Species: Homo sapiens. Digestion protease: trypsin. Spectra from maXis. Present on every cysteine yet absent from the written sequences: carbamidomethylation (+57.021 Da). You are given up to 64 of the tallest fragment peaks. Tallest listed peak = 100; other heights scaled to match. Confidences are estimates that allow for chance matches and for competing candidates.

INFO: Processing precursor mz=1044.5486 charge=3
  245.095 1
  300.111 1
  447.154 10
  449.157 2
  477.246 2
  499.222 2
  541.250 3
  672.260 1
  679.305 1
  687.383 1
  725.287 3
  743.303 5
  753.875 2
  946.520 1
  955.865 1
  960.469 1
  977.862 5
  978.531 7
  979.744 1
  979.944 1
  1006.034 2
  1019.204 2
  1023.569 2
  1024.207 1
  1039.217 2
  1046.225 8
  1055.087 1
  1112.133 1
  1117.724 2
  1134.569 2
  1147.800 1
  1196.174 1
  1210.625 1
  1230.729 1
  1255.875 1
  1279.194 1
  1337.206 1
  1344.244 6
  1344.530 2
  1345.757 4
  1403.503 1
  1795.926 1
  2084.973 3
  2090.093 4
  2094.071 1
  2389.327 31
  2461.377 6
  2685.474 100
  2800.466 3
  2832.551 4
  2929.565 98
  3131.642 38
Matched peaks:
- 2389.327: y21
- 2685.474: y24 +PQA
- 2929.565: y26 +PM(ox)
- 447.154: b4
- 672.260: b6 +PQ
- 743.303: b7 +A
- 679.305: b7-CH4SO
- 725.287: b7-H2O
- 245.095: internal PM(ox)
Peptide: SDPM(ox)PQAPALWIETTAYALLHLLLHEGK [35%]; else SDP(ox)MPQAPALWIETTAYALLHLLLHEGK [25%]
Positional isomers that this scan does not fully resolve.